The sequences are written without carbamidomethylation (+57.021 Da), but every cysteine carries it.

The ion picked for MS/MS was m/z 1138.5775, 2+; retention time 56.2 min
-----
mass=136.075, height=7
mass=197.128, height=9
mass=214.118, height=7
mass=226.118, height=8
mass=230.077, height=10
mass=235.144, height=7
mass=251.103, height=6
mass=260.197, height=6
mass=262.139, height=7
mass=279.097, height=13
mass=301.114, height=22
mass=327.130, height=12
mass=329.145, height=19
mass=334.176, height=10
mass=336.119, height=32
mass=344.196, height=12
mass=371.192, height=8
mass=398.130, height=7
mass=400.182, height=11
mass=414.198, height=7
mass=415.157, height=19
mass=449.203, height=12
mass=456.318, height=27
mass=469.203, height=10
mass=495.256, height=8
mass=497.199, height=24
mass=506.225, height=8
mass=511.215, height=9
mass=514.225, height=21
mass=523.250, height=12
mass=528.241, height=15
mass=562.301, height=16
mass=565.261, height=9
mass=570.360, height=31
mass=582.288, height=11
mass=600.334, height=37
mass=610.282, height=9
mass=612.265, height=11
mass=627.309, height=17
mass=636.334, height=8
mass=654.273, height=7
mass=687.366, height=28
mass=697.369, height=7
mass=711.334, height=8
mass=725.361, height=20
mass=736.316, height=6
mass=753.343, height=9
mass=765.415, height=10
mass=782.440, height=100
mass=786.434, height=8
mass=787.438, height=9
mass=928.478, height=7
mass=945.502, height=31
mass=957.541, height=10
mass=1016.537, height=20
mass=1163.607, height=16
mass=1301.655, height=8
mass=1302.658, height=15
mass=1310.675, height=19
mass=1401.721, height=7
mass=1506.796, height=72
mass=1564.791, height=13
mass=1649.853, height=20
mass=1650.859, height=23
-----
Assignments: y2 at 260.197; y4 at 456.318; y5 at 570.360; y7 at 782.440; y8 at 945.502; y9 at 1016.537; y10 at 1163.607; y11 at 1310.675; y13 at 1506.796; y14 at 1649.853; b2 at 214.118; b3 at 329.145; b4 at 400.182; b5 at 514.225; b6 at 627.309; y7-NH3 at 765.415; y8-NH3 at 928.478; b5-NH3 at 497.199; b6-NH3 at 610.282; b7-NH3 at 753.343; PV internal at 197.128; ND internal at 230.077; NDA internal at 301.114; PDN internal at 327.130; PVF internal at 344.196; NIE[+14.0157] internal at 371.192; DANI internal at 414.198; NDAN internal at 415.157; PDNPV internal at 523.250; PVFFA internal at 562.301; PDNPVL internal at 636.334; PVFFAY internal at 725.361; Y immonium at 136.075; y14 13C at 1650.859
Leading candidate: VNDANIE[+14.0157]PVFFAYPDNPVLK
Probability: 0.90
PTMs: methylation on E7
Formula: C107H158N24O31
Monoisotopic mass: 2275.1525 Da
Mass error: -5.3 ppm
Share of listed intensity explained: 65%
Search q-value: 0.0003
Precursor neutral mass: 2275.140 Da

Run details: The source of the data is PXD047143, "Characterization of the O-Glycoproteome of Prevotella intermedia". The sample material stems from Prevotella intermedia ATCC 25611 = DSM 20706. The sample: strain: ATCC 25611. Enzymatic digestion was performed using trypsin. Recorded on Orbitrap Fusion Lumos.